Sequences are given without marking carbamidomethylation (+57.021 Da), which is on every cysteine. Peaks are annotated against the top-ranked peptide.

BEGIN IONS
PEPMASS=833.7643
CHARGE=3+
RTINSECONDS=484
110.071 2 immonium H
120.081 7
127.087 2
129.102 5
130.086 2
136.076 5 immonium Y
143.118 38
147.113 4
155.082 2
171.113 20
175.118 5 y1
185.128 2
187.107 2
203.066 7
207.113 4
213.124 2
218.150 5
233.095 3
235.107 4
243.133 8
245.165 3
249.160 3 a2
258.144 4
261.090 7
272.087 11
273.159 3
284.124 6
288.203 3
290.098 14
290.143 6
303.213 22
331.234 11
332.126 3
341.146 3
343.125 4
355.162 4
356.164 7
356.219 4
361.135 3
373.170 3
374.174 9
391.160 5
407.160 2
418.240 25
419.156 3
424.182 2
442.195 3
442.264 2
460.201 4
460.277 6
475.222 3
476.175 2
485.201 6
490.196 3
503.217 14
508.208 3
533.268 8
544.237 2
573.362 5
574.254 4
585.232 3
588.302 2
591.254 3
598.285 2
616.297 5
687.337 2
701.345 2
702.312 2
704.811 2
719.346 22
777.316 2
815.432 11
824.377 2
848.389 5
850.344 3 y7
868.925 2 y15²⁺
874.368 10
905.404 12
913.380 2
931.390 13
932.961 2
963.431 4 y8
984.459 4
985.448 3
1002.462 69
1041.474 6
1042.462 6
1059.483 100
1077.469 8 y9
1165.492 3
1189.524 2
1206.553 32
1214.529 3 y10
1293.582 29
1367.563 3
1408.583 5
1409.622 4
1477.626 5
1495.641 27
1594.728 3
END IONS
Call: IYSGTIKPQLAIHNINGNCTER, 90%
PTMs: only the fixed ones
Chemical formula: C107H175N33O34S
Calculated mass: 2498.2700 Da
Precursor error: +0.4 ppm
Share of listed intensity explained: 4%
Bond coverage: 6 of 21
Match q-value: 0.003
Neutral mass: 2498.271 Da

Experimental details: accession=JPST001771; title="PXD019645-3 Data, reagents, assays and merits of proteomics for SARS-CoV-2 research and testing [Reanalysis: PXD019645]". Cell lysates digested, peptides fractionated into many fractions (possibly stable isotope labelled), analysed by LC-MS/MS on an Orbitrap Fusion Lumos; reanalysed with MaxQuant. Sample details: material: cells. The proteins underwent trypsin digestion. Acquired on Orbitrap Fusion Lumos.